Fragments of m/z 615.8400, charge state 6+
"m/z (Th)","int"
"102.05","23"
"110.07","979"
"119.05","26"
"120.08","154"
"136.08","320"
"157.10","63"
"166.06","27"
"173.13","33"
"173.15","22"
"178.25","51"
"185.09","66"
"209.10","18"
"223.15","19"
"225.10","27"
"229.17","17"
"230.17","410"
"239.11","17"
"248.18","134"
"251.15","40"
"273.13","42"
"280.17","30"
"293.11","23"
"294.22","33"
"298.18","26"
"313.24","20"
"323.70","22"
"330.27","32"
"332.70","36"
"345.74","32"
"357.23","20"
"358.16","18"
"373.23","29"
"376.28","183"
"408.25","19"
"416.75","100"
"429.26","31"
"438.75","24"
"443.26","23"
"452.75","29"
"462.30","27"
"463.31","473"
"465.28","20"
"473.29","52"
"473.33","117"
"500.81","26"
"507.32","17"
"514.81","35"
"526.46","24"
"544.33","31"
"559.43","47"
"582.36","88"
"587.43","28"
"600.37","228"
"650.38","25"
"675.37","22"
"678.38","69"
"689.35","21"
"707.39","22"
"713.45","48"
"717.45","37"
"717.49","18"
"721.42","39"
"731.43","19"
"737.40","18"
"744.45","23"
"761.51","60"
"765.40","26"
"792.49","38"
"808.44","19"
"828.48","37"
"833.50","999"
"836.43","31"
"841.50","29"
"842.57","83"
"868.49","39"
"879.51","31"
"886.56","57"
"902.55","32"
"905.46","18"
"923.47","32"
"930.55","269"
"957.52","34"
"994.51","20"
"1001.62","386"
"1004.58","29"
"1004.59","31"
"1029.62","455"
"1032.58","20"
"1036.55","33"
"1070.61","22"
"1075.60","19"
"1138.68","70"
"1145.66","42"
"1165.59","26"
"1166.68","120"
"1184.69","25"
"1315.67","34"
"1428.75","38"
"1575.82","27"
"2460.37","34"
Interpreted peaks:
  376.28 y1 +K(tmt)
  463.31 y2 +S
  600.37 y3 +H
  713.45 y4 +L
  357.23 y4 2+
  828.48 y5 +D
  957.52 y6 +E
  1070.61 y7 +L
  587.43 b1 +(tmt)-K(tmt)
  294.22 b1 2+
  833.50 b3 +MD
  930.55 b4 +P
  1029.62 b5 +V
  1166.68 b6 +H
  223.15 y2-H2O 2+
  582.36 y3-H2O
  408.25 b3-H2O 2+
  559.43 a1
  902.55 a4
  1001.62 a5
  1138.68 a6
  157.10 PS-CO internal
  185.09 PS internal
  225.10 HS internal
  251.15 LH internal
  280.17 PSL-H2O internal
  293.11 YE internal
  298.18 PSL internal
  358.16 LED internal
  473.29 DK(tmt) internal
  544.33 ADK(tmt) internal
  650.38 K(tmt)YE internal
  707.39 ADK(tmt)Y internal
  737.40 K(tmt)YES internal
  765.40 DK(tmt)YE internal
  841.50 PSLADK(tmt) internal
  102.05 immonium E
  110.07 immonium H
  136.08 immonium Y
  230.17 tag ion
Putative peptide: (tmt)-K(tmt)MDPVHYPSLADK(tmt)YESALEDLHSK(tmt)
Posterior probability: 99%
PTMs: a TMT 6/10/11-plex tag on the N-terminus, a TMT 6/10/11-plex tag on K1, a TMT 6/10/11-plex tag on K13 and a TMT 6/10/11-plex tag on K24 | Calculated monoisotopic mass: 3688.9946 Da | Matched intensity: 72% | Bond coverage: 12 of 23 | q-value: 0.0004 | Species: Homo sapiens | Neutral mass: 3688.996 Da | Stretches of unproven order: M2-D3, Y7-A17

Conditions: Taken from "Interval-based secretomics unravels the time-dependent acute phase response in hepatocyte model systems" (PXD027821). Sample origin: Homo sapiens. Experimental condition: material: secretome (cell culture supernatant). The sample was digested using trypsin. The mass spectrometer was Q Exactive.